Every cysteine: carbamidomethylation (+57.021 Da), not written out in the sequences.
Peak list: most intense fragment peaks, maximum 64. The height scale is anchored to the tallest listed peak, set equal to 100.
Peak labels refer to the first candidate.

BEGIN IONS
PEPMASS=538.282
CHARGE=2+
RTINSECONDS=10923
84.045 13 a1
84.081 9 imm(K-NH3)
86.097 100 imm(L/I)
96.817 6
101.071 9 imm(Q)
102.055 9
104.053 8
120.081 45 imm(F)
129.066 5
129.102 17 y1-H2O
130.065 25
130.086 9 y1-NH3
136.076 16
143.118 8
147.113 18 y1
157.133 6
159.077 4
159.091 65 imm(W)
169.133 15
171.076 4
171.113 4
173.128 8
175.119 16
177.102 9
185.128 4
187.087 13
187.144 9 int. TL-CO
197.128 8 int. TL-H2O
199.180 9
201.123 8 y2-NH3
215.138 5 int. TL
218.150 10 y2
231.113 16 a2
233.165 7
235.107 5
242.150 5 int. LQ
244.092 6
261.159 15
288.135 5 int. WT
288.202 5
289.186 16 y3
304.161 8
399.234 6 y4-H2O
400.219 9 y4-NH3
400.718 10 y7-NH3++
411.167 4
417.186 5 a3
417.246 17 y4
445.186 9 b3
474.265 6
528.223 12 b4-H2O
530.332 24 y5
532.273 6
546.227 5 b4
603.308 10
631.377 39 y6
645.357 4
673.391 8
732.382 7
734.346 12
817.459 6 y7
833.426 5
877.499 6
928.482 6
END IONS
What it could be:
  [-17.0265]-QFWTLQAAK (99%)
PTMs: cyclisation to pyroglutamate on the N-terminus; Formula: C52H74N12O13; Monoisotopic mass: 1074.5498 Da; Share of listed intensity explained: 64%; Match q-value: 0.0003

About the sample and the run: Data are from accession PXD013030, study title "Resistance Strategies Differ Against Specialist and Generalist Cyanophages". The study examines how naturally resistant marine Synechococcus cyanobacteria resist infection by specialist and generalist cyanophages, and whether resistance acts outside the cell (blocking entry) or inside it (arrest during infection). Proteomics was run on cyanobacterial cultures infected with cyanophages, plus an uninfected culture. Sample details: organism: Synechococcus; treatment: cyanophage infection. Proteins were cut into peptides with trypsin. For these measurements the instrument was Q Exactive and fragmentation was done by HCD.